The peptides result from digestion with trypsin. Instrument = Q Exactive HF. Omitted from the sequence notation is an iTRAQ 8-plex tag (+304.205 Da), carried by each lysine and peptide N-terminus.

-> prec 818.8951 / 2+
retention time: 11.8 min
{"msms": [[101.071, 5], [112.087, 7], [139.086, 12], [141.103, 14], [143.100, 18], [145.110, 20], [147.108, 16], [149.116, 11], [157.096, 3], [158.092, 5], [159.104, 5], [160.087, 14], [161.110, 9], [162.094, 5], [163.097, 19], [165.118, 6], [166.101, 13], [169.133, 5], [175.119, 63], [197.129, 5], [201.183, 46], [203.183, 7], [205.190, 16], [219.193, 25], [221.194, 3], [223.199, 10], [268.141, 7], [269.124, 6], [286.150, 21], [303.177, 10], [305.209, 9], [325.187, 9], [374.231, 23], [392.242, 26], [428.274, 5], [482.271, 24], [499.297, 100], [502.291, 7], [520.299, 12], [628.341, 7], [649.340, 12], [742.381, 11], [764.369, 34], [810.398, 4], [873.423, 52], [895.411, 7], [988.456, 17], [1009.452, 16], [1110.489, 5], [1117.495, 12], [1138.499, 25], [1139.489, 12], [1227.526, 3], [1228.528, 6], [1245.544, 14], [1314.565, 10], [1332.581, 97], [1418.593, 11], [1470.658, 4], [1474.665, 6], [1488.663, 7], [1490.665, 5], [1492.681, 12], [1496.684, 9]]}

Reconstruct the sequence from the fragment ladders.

With a charge of 2+, the precursor at m/z 818.8951 amounts to 1635.776 Da as a neutral molecule.

We read the y series from the C-terminus, starting from water plus a proton (19.018):
y1 175.119: +156.101 = R
y2 303.177: +128.058 = Q
y4 499.297: +196.120 = a gap that may be P + V (this step gives no order)
y5 628.341: +129.044 = E
y6 742.381: +114.040 = N
y7 873.423: +131.042 = M
y8 988.456: +115.033 = D
y9 1117.495: +129.039 = E
y10 1245.544: +128.049 = Q
Taking the last y ion from MH+ leaves 391.24 = S with the terminal +304.21

b series read N-terminus first; origin at a proton (1.007):
b1 392.242: +391.235 = S with the terminal +304.21
b2 520.299: +128.057 = Q
b3 649.340: +129.041 = E
b4 764.369: +115.029 = D
b5 895.411: +131.042 = M
b6 1009.452: +114.041 = N
b7 1138.499: +129.047 = E

Putting the steps together: SQEDMNE[196.120]QR. This is not a full sequence.

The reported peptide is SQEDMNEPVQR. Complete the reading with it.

196.120: PV, 196.121 by calculation
Total: 1635.783 Da calculated, 1635.776 Da from the precursor.

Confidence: 0.99
Interpreted peaks: y1+ 175.119, y2+ 303.177, y4+ 499.297, y5+ 628.341, y6+ 742.381, y7+ 873.423, y8+ 988.456, y9+ 1117.495, y10+ 1245.544, b1+ 392.242, b2+ 520.299, b3+ 649.340, b4+ 764.369, b5+ 895.411, b6+ 1009.452, b7+ 1138.499, y1-NH3+ 158.092, y2-NH3+ 286.150, y4-NH3+ 482.271, y10-H2O+ 1227.526, y10-NH3+ 1228.528, b2-H2O+ 502.291, internal PV-CO 169.133, internal PV 197.129, internal PVQ 325.187, immonium Q 101.071, immonium R-NH3 112.087, whole tag 305.209